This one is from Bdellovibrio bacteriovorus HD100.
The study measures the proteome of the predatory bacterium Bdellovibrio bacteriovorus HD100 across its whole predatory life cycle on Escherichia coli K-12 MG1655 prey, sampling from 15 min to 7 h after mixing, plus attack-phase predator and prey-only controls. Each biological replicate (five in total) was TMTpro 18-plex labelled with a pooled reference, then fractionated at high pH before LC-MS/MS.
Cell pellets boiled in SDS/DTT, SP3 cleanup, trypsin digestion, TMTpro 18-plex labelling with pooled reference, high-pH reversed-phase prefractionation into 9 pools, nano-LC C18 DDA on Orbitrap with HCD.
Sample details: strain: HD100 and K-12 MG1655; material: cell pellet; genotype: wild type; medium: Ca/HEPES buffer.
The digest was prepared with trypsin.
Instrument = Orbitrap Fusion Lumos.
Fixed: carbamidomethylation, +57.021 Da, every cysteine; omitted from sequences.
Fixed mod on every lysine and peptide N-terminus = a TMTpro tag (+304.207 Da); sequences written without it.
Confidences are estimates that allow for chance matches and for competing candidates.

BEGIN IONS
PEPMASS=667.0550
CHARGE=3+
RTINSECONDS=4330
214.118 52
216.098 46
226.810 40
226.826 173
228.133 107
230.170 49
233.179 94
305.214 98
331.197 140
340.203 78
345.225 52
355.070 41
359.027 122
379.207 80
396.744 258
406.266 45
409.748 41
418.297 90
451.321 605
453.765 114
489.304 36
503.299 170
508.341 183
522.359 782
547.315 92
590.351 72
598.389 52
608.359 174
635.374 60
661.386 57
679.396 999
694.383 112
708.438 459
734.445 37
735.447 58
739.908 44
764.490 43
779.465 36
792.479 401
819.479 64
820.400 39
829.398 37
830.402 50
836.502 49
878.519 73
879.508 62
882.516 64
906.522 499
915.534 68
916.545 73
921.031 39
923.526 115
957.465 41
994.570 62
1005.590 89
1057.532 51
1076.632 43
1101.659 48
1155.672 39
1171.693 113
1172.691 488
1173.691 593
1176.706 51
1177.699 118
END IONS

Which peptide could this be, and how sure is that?
TTTAINVASQWAK
How sure: very high

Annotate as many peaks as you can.
y1 451.32
y2 522.36
y3 708.44
y4 836.50
y5 923.53
y6 994.57
y7^2 547.32
b1 406.27
b3 608.36
b4 679.40
b5 792.48
b6 906.52
b7 1005.59
b8 1076.63
y4-NH3 819.48
b2-H2O 489.30
b3-H2O 590.35
a5 764.49
p-NH3^3 661.39
internal-NV 214.12
internal-SQ 216.10
internal-IN 228.13
cleaved tag 305.21

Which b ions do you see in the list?
b1, b3, b4, b5, b6, b7 and b8.

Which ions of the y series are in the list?
y1, y2, y3, y4, y5, y6 and y7.

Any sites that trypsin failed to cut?
There are none.

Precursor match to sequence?
A theoretical m/z of 667.0538 puts the error at +1.8 ppm.